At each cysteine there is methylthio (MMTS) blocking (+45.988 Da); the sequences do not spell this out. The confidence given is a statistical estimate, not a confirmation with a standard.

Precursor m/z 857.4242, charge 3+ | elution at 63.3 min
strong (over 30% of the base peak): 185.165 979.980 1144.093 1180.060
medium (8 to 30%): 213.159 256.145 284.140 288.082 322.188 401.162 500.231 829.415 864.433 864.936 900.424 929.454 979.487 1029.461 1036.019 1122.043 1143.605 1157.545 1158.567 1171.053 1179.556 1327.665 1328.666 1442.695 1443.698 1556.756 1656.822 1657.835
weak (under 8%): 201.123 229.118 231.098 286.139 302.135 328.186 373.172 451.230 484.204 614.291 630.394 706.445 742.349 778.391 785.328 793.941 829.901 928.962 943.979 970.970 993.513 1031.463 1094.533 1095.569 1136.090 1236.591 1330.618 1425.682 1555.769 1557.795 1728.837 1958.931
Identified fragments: y2 +FR (322.19), y3 +E (451.23), y4 +Y (614.29), y5 +Q (742.35), y7 +GT (900.42), y8 +E (1029.46), y9 +K (1157.55), y11 +GL (1327.67), y12 +D (1442.70), y13 +I (1555.77), y13^2+ (778.39), y14 +T (1656.82), y16^2+ +EA (928.96), y17^2+ +T (979.49), y18^2+ +I (1036.02), y20^2+ +GD (1122.04), y21^2+ +D (1179.56), b2 +VI (213.16), b3 +D (328.19), b5 +GD (500.23), b17^2+ (864.43), y12-17 (1425.68), y17-17^2+ (970.97), y21-17^2+ (1171.05), a2 (185.17), ID-28 internal (201.12), ID internal (229.12), TE internal (231.10), IDG internal (286.14), DGD internal (288.08), TEA internal (302.14), b17^2+ iso1 (864.94), y21^2+ iso1 (1180.06), y11 iso1 (1328.67), y12 iso1 (1443.70), y14 iso1 (1657.84)
Proposed peptides:
1. VIDGDITEATIDGLKEGTQYEFR [confident, 99%]
Mods: none
Calculated monoisotopic mass: 2569.2548 Da
Matched intensity: 64%
Bond coverage: 17 of 22
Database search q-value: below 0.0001
Neutral mass: 2569.251 Da

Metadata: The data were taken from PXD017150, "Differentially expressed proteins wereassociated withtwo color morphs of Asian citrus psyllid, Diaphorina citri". Organism: Diaphorina citri. Digest: trypsin. The measurements were made on Q Exactive.